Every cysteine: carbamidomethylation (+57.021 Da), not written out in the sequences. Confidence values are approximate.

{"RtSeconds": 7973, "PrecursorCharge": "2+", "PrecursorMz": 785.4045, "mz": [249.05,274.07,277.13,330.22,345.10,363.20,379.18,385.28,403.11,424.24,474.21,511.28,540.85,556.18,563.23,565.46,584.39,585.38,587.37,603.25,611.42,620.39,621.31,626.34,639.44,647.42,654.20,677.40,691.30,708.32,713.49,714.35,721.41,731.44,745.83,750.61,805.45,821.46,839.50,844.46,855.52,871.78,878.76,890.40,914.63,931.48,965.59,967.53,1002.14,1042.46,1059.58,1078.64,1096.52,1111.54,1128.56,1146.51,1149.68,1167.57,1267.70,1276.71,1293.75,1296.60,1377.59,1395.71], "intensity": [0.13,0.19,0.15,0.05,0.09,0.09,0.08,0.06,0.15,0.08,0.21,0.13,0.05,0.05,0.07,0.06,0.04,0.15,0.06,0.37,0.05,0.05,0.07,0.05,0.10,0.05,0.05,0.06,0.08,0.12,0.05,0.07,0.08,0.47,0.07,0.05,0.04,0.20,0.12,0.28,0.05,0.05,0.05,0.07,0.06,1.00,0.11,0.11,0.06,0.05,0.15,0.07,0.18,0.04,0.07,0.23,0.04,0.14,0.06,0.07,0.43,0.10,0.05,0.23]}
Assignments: 931.48 y8 | 731.44 y6 | 1293.75 y11 | 603.25 y5 | 844.46 y7 | 1395.71 b12 | 1146.51 y10 | 474.21 y4 | 821.46 b7-18 | 274.07 y2 | 1096.52 b9 | 403.11 y3 | 1059.58 y9 | 585.38 y5-18 | 277.13 b2 | 1167.57 b10 | 249.05 a2 | 511.28 b4 | 708.32 b6-18 | 839.50 b7 | 967.53 b8 | 1296.60 b11 | 639.44 b5 | 424.24 b3 | 1276.71 y11-17 | 621.31 b5-18 | 1128.56 y10-18 | 1078.64 b9-18 | 714.35 y6-17 | 385.28 y3-18 | 1042.46 y9-17 | 611.42 a5 | 647.42 y11^2 | 713.49 y6-18 | 1377.59 b12-18 | 1149.68 b10-18
Candidate peptides:
1. YIFSQSLQEAEVR [0.99]
Formula: C70H108N18O23
Theoretical neutral mass: 1568.7835 Da
Intensity explained: 78%
Bond coverage: 11 of 12
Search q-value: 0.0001
Observed mass: 1568.794 Da
Stretches of unproven order: Y1-I2

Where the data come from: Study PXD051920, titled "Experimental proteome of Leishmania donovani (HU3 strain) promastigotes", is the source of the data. The sample was sourced from Leishmania donovani. Sample conditions: strain: HU3; material: promastigote cells; time: mid-logarithmic growth phase; medium: RPMI with 10% fetal bovine serum and hemin. The protein sample was treated with trypsin for digestion. The instrument used was LTQ Orbitrap Velos. The fragment scans are low resolution (about ±0.5 m/z).